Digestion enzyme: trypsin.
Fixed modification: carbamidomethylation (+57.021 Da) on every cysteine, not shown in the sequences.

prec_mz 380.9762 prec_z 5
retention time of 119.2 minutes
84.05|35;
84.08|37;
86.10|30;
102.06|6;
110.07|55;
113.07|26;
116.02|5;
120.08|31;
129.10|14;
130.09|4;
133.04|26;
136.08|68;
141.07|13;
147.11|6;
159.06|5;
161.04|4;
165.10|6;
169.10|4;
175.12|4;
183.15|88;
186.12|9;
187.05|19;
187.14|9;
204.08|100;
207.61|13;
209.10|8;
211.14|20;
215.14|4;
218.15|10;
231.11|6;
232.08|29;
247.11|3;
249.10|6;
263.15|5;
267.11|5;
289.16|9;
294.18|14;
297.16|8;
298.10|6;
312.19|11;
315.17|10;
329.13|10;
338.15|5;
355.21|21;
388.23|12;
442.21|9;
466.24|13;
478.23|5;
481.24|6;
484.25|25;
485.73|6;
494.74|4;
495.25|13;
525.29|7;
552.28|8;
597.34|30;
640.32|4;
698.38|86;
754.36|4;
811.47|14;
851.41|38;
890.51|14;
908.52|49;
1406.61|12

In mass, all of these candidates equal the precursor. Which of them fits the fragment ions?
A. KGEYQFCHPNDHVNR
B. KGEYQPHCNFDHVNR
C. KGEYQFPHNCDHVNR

A, that is, KGEYQFCHPNDHVNR. Matched fragment ions of the b and y series: 12 for A, 9 for B and 9 for C.

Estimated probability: 99%
Identified fragments:
  84.05 imm. E-H2O
  84.08 imm. K-NH3
  102.06 imm. E
  110.07 imm. H
  120.08 imm. F
  133.04 imm. C(cam)
  136.08 imm. Y
  169.10 b(2)-NH3
  175.12 y(1)
  186.12 b(2)
  263.15 y(4) 2+
  289.16 y(2)
  297.16 b(3)-H2O
  315.17 b(3)
  388.23 y(3)
  478.23 b(4)
  485.73 y(8)-H2O 2+
  494.74 y(8) 2+
  525.29 y(4)
  640.32 y(5)
  754.36 y(6)
  851.41 y(7)
  1406.61 y(11)-NH3
Another precursor seems to contribute: CAPITLEHAK/3 at m/z 380.53, with y(1) 147.11, y(2) 218.15, b(2) 232.08, b(3) 329.13, y(3) 355.21, b(4) 442.21, y(4) 484.25, y(5) 597.34, y(6) 698.38, y(7) 811.47, y(8) 908.52